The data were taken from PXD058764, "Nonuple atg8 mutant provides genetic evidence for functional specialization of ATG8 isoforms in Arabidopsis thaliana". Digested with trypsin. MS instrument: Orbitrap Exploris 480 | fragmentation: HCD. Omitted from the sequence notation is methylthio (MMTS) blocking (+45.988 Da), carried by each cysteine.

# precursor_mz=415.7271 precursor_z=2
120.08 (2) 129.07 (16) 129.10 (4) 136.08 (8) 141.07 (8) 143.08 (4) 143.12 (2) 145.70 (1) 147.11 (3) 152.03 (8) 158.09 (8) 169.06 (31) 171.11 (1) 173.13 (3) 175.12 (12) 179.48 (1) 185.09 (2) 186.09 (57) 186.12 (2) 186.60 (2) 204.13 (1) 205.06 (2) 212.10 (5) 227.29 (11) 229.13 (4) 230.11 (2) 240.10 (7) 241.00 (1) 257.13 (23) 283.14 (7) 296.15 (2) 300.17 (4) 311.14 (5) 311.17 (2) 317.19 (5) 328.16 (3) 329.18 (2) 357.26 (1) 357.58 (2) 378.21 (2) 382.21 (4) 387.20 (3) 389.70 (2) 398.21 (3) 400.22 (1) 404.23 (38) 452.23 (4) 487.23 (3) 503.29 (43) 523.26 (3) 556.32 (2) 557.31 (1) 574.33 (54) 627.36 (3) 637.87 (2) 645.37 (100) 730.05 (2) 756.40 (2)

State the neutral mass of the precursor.
829.440 Da, calculated as (m/z − 1.00728) × 2.

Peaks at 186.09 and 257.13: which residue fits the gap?
They sit 71.04 apart, and that matches alanine (A) (residue mass 71.04).

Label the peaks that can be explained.
y1 at 175.12, y3 at 317.19, y4 at 404.23, y5 at 503.29, y6 at 574.33, y7 at 645.37, b2 at 186.09, b3 at 257.13, b4 at 328.16, y3-NH3 at 300.17, y4-NH3 at 387.20, y6-H2O at 556.32, y6-NH3 at 557.31, y7-H2O at 627.36, y8-NH3 at 756.40, y8-H2O 2+ at 378.21, b2-NH3 at 169.06, b3-NH3 at 240.10, b4-NH3 at 311.14, a2 at 158.09, a3 at 229.13, int(AA) at 143.08, int(AV-CO) at 143.12, int(AV) at 171.11, int(SAA-H2O) at 212.10, int(SAA) at 230.11, int(AAVS) at 329.18

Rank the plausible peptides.
GQAAVSAAR (confidence 99%)

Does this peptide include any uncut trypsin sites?
Zero.

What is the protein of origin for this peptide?
Methylcrotonoyl-CoA carboxylase subunit alpha, mitochondrial (MCCA, Q42523), residues 292 to 300; number of other genes with the same peptide: 2.

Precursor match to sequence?
The calculated value is m/z 415.7276, and the resulting error is -1.2 ppm.